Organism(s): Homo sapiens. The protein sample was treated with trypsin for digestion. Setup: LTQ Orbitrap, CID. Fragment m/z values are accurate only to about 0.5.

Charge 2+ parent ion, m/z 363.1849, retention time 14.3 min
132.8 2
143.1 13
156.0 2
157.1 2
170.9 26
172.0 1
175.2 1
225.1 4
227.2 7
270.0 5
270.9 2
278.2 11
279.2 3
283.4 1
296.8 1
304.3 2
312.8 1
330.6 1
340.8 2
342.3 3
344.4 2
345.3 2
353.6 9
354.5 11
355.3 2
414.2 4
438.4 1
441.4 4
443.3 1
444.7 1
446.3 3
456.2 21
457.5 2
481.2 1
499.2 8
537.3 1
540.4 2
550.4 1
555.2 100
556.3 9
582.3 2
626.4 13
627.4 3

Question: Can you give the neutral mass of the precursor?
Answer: 724.355 Da, the result of (m/z minus 1.00728) times 2.

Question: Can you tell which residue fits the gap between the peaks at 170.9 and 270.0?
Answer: A residue mass of 99.1, that of valine (V), matches the observed gap of 99.1.

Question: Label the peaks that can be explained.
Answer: 227.2 = y2 | 342.3 = y3 | 456.2 = y4 | 555.2 = y5 | 278.2 = y5(2+) | 626.4 = y6 | 170.9 = b2 | 270.0 = b3 | 499.2 = b5 | 143.1 = a2 | 354.5 = parent-H2O(2+) | 556.3 = y5 M+1 | 627.4 = y6 M+1

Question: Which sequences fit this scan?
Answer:
1) VAVNDAH (99%)

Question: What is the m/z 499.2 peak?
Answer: m/z 499.2 is assigned as b5, that is, the first 5 residues (VAVND), charge 1+.

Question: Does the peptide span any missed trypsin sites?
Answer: No missed cleavages.